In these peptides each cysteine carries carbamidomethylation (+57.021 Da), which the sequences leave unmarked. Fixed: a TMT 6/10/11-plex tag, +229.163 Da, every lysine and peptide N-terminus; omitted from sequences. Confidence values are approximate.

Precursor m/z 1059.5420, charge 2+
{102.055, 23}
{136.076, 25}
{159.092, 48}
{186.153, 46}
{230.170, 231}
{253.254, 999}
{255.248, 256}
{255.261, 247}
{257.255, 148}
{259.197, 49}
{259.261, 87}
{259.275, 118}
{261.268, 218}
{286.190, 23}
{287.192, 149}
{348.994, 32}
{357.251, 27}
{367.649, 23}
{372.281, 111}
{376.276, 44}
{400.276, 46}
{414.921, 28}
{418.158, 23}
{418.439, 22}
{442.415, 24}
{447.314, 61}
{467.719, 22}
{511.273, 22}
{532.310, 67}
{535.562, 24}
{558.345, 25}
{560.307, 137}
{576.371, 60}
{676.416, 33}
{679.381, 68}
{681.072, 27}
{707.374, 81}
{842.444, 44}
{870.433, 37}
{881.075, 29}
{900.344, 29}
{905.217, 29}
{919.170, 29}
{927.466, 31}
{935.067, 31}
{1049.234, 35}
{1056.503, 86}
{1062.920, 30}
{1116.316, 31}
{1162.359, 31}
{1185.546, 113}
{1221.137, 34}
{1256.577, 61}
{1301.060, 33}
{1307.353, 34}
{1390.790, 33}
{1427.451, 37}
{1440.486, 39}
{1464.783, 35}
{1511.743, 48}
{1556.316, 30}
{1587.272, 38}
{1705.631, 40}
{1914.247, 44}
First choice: GICFYGEEAWTQAK
Reliability: 99%
Runners-up: n/a
Chemical formula: C91[13C]8H146N20[15N]2O27S
Explained intensity: 33%
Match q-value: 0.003
Peaks accounted for: {"102.055": "E immonium", "136.076": "Y immonium", "159.092": "W immonium", "230.170": "whole tag", "259.197": "a1", "287.192": "b1", "372.281": "a2", "376.276": "y1", "400.276": "b2", "447.314": "y2", "532.310": "a3", "558.345": "y3-NH3", "560.307": "b3", "676.416": "y4", "679.381": "a4", "707.374": "b4", "842.444": "a5", "870.433": "b5", "927.466": "b6", "1056.503": "b7", "1185.546": "b8", "1256.577": "b9"}

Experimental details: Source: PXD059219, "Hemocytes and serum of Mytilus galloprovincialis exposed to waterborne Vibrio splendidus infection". Source organism: Mytilus galloprovincialis. Conditions of this sample: run type: fraction series; material: hemocytes; tmt mix: 5 control and 5 Vibrio splendidus infected pools; fraction: high pH fraction 6. The peptides result from digestion with trypsin. Measurements were performed with LTQ Orbitrap Elite as the instrument.